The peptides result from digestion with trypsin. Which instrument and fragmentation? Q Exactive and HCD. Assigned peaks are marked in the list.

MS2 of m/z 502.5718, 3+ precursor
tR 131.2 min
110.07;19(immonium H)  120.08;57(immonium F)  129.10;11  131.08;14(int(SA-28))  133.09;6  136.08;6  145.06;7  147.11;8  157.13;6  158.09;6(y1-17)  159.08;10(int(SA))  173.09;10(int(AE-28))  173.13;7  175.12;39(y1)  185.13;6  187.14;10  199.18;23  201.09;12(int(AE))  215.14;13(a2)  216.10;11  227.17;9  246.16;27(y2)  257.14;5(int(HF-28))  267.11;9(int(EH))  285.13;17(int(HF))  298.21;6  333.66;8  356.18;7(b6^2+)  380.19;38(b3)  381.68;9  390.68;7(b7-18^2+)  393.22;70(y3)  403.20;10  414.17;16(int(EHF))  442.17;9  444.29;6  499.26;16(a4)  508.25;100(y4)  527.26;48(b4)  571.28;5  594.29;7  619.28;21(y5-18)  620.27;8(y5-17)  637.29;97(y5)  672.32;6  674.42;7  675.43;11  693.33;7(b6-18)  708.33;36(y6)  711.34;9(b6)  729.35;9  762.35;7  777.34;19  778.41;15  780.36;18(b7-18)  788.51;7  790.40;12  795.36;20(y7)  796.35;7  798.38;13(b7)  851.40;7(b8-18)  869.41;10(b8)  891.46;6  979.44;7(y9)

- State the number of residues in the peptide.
  Peptide length = 13 residues.

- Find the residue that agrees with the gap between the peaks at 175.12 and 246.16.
  A residue mass of 71.04, that of alanine (A), matches the observed gap of 71.04.

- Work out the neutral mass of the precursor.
  1504.694 Da, i.e. (m/z − 1.00728) × 3.

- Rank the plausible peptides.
  IEHFPSSAEDFAR
Match probability: 0.99

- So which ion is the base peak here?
  At m/z 508.25: y4, corresponding to the last 4 residues (DFAR), charge 1+.

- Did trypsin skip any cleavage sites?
  Count: 0.